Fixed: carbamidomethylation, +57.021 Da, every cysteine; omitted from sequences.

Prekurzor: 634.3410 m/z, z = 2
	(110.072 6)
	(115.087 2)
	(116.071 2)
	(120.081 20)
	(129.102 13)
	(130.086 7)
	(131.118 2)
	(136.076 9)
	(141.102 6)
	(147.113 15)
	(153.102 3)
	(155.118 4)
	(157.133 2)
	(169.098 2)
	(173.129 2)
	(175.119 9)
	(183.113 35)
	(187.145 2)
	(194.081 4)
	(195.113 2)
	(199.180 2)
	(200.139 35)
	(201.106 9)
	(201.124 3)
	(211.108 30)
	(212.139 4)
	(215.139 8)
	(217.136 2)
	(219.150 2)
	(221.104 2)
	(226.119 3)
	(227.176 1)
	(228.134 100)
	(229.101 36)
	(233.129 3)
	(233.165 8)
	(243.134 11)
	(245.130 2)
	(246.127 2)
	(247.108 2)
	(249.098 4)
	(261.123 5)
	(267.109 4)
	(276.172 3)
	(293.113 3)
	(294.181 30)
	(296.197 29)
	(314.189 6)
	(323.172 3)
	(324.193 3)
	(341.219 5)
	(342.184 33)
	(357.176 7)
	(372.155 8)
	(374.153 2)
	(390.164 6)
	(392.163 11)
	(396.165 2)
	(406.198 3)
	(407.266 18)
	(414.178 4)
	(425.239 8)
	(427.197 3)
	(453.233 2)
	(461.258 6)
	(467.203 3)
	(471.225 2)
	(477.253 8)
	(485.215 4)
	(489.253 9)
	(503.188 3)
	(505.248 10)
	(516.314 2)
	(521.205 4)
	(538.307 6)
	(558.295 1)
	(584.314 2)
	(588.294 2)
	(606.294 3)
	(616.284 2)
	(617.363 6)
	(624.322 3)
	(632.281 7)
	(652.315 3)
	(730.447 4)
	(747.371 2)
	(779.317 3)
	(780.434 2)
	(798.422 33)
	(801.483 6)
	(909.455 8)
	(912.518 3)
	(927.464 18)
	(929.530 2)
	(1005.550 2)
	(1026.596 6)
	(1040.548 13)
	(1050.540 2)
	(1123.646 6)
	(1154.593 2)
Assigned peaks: [(147.113, "y1"), (294.181, "y2"), (407.266, "y3"), (538.307, "y4"), (798.422, "y6"), (927.464, "y7"), (1040.548, "y8"), (1154.593, "y9"), (228.134, "b2"), (341.219, "b3"), (129.102, "y1-H2O"), (130.086, "y1-NH3"), (276.172, "y2-H2O"), (909.455, "y7-H2O"), (211.108, "b2-NH3"), (324.193, "b3-NH3"), (453.233, "b4-NH3"), (200.139, "a2"), (201.106, "int(PM-CO)"), (215.139, "int(IE-CO)"), (217.136, "int(MI-CO)"), (229.101, "int(PM)"), (233.129, "int(YP-CO)"), (243.134, "int(IE)"), (245.130, "int(MI)"), (261.123, "int(YP)"), (293.113, "int(EY)"), (342.184, "int(PMI)"), (357.176, "int(NIE)"), (372.155, "int(EYP-H2O)"), (390.164, "int(EYP)"), (392.163, "int(YPM)"), (406.198, "int(IEY)"), (489.253, "int(PMIF)"), (505.248, "int(YPMI)"), (521.205, "int(EYPM)"), (120.081, "Imm-F"), (136.076, "Imm-Y")]
Interpretation: LNIEYPMIFK - 0.99
Mods: none | Molecular formula: C61H94N12O15S | Calculated mass: 1266.6682 Da | Mass error: -0.6 ppm | Explained intensity: 67% | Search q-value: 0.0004 | Precursor neutral mass: 1266.667 Da

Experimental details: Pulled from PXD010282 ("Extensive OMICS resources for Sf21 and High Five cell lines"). The study covers Spodoptera frugiperda and Trichoplusia ni. Digest: trypsin. Fragments with a clear isotope pattern were recalculated as singly charged ions.